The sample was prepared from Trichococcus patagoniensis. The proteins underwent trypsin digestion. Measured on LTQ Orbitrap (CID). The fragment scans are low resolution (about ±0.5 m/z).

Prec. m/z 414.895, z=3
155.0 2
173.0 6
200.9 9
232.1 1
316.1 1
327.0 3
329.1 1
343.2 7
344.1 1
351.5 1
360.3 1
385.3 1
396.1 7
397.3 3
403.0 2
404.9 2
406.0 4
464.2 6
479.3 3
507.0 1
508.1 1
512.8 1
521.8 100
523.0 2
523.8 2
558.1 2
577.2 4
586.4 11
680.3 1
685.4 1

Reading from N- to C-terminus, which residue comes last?
K, that is, lysine.

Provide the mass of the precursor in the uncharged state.
Applying (m/z − 1.00728) × 3 yields 1241.663 Da.

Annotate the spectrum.
y6++: 343.2
y8++: 464.2
y9++: 521.8
y10++: 586.4
b2: 200.9
y10-H2O++: 577.2
a2: 173.0

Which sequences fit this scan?
#1 AEDLETRLPAK: 99%

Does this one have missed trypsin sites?
Uncut after R7; total 1.

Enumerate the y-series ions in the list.
y6, y8, y9 and y10.

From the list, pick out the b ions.
b2.

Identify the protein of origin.
Pyruvate-ferredoxin/flavodoxin oxidoreductase (C8U37_108128, A0A2T5IL92), residues 519 to 529.